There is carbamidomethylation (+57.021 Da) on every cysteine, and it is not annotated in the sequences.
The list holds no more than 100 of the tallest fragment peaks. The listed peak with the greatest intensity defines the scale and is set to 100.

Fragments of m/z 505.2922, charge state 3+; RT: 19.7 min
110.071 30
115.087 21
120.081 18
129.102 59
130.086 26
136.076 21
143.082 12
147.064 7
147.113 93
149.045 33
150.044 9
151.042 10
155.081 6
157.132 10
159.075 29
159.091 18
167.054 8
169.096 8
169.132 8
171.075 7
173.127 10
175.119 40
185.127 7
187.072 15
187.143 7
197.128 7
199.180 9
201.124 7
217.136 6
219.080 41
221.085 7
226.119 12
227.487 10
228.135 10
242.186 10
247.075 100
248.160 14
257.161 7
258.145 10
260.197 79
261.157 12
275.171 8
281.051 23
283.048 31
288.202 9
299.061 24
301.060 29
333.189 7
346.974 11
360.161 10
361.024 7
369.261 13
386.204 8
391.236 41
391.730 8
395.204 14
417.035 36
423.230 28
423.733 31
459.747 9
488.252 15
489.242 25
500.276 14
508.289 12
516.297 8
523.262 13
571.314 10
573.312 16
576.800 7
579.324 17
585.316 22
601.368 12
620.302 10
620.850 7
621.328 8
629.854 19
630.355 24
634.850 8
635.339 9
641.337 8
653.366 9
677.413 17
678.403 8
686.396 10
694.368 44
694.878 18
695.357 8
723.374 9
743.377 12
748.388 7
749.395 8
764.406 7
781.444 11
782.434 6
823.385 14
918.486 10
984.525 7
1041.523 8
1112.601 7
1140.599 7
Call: AAILNLHQHLQQK
P(correct): 99%
Modifications: none
Calculated monoisotopic mass: 1512.8525 Da
Precursor mass error: +1.5 ppm
Bonds covered: 8 of 12
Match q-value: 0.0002
Organism: Bos taurus
Stretches of unproven order: H7-Q8, H9-Q11
Ions assigned: 147.11 y1, 275.17 y2, 653.37 y5, 918.49 y7, 459.75 y7^2+, 516.30 y8^2+, 573.31 y9^2+, 629.85 y10^2+, 686.40 y11^2+, 143.08 b2, 129.10 y1-H2O, 130.09 y1-NH3, 257.16 y2-H2O, 258.15 y2-NH3, 386.20 y3-NH3, 764.41 y6-NH3, 115.09 a2, 110.07 Imm-H, 630.36 y10^2+ 13C

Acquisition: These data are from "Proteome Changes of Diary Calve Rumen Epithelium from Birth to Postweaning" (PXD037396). The specimen is from Bos taurus. Recorded for this sample: strain: Holstein; material: rumen epithelium. enzyme=trypsin. Instrument: Q Exactive HF; fragmentation: HCD.